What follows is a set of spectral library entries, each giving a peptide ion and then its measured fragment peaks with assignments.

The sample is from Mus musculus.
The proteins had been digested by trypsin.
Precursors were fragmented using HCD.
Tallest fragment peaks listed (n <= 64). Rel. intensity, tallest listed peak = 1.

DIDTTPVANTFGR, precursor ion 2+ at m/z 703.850
101.07	0.03
110.07	0.05
120.08	0.05 <immonium F>
129.10	0.16
130.09	0.06
136.08	0.05
147.11	0.13
155.12	0.07
169.13	0.04 <int PV-CO>
173.13	0.03
175.12	0.05 <y1>
183.11	0.03
185.09	0.09
187.11	0.11
193.10	0.04
197.13	0.07 <int PV>
199.07	0.04 <int DT-H2O>
199.18	0.05
201.12	0.51 <a2>
202.11	0.03
215.14	0.14
217.08	0.09 <int DT>
217.15	0.03
219.12	0.22
227.18	0.04
229.12	0.22 <b2>
243.13	0.05
244.13	0.03
246.18	0.08
247.11	0.11
257.16	0.04
258.14	0.05
268.17	0.03 <int PVA>
272.12	0.05
282.11	0.03
300.12	0.10
312.15	0.04
343.16	0.03
344.14	0.11 <b3>
346.21	0.03
360.20	0.10
427.18	0.10 <b4-H2O>
431.23	0.11 <y8++>
445.19	0.07 <b4>
510.22	0.04
528.23	0.13 <b5-H2O>
588.33	0.04
594.30	0.06 <y5>
665.34	0.13 <y6>
686.34	0.04
694.39	0.06
764.40	0.05 <y7>
844.43	0.04 <y8-NH3>
848.48	0.05
861.46	1.00 <y8>
874.96	0.03
918.47	0.03
962.51	0.13 <y9>
985.50	0.05
1063.56	0.07 <y10>
1064.52	0.04
1163.64	0.04
1178.58	0.11 <y11>
1192.51	0.04
Conf.: 0.99

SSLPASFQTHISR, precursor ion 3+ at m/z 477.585
110.07	0.40 <immonium H>
120.08	0.43 <immonium F>
128.11	0.19
129.10	0.59
130.09	0.19
136.08	0.43
141.10	0.21
143.12	0.11
147.11	0.28
169.10	0.28
173.13	0.55
175.07	0.13 <b2>
175.12	0.34 <y1>
183.15	0.80
185.16	0.81
197.13	0.11
199.18	0.16
201.12	0.16
211.14	0.58
213.16	0.27
216.56	0.19
244.17	0.25
251.15	0.17
256.13	0.12
270.15	0.13 <b3-H2O>
305.18	0.12
329.19	0.18
331.19	0.26
381.87	0.27 <y10+++>
420.25	0.10
428.26	0.11
433.24	0.20
439.26	0.90
445.24	0.10
450.91	0.16
465.26	0.11
472.24	0.11
488.25	0.30 <y8++>
496.28	0.18
496.77	0.45
512.29	0.12 <y4>
523.77	0.11 <y9++>
544.30	0.12
552.81	0.26
553.31	0.93
564.29	0.14
572.29	0.29 <y10++>
580.31	0.20
609.35	0.24
609.85	1.00
613.34	0.17 <y5>
658.38	0.81
661.37	0.20
685.36	0.10
701.44	0.10
702.44	0.17
741.40	0.14 <y6>
743.37	0.96
752.36	0.24
776.40	0.16
842.44	0.18
975.49	0.27 <y8>
992.54	0.26
1046.53	0.13 <y9>
Conf.: 0.99

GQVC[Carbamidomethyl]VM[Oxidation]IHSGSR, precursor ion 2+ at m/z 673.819
101.07	0.07 <immonium Q>
110.07	0.26 <immonium H>
120.08	0.08
129.07	0.07
129.10	0.57
130.09	0.13
136.08	0.10
141.07	0.08
147.11	0.25
152.08	0.08
158.09	0.08 <a2>
169.06	0.22 <b2-NH3>
175.12	0.42 <y1>
186.09	1.00 <b2>
216.63	0.19
216.65	0.27
232.11	0.11
234.14	0.10
242.15	0.17
244.13	0.08
248.16	0.16
251.15	0.25
258.15	0.10
260.11	0.21
260.20	0.09
276.15	0.17
285.16	0.19 <b3>
286.13	0.10
302.80	0.13
319.17	0.22 <y3>
346.22	0.21
364.23	0.20
371.23	0.08
406.20	0.23 <y4>
411.19	0.10
414.23	0.12
415.03	0.08
423.26	0.16
432.25	0.10
445.19	0.11 <b4>
446.26	0.25
504.27	0.25
531.74	0.17 <y9++>
534.76	0.15
543.27	0.45 <y5>
544.26	0.11 <b5>
581.28	0.17 <y10++>
589.31	0.10
624.78	0.08
638.32	0.21
641.82	0.16 <parent-CH4SO++>
655.39	0.10
656.32	0.85
656.79	0.08
664.80	0.15 <parent-H2O++>
665.32	0.16
739.38	0.21 <y7-CH4SO>
803.38	0.25 <y7>
838.45	0.17 <y8-CH4SO>
902.45	0.14 <y8>
998.47	0.28 <y9-CH4SO>
1062.46	0.23 <y9>
1063.48	0.09
1140.26	0.08
Conf.: 0.99

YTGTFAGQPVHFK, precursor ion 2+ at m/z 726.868
102.09	0.13
110.07	0.29 <immonium H>
120.08	0.14 <immonium F>
129.10	0.33 <y1-H2O>
130.09	0.09 <y1-NH3>
136.08	0.38 <immonium Y>
147.11	0.21 <y1>
173.13	0.14
175.12	0.21
187.11	0.08
192.10	0.09
201.12	0.09
212.14	0.07
216.08	0.16
216.12	0.12
226.12	0.06
230.08	0.44
230.15	0.14
237.12	0.13 <a2>
247.11	0.06 <b2-H2O>
265.12	0.09 <b2>
294.15	0.27 <a3>
340.16	0.09
431.24	0.12 <y3>
445.22	0.07
463.16	0.13
496.21	0.08
499.16	0.09
509.14	0.07
514.29	0.21
527.15	0.16
560.24	0.17
571.30	0.10
576.24	0.11
627.36	0.20 <y5>
628.35	0.07
640.24	0.13
667.83	0.10
676.38	0.51
676.83	0.74
685.83	0.12
686.33	0.15
694.84	1.00
699.82	0.12
708.83	0.94
717.84	0.18
723.36	0.09
730.35	0.16
741.28	0.11
777.43	0.57
802.44	0.09
812.44	0.17 <y7>
829.42	0.20
883.48	0.18 <y8>
884.47	0.07
890.51	0.42
916.48	0.06
917.46	0.07
957.48	0.14
1027.55	0.07
1030.54	0.11 <y9>
1141.60	0.18
1159.54	0.30 <b11>
1188.63	0.12 <y11>
Conf.: 0.99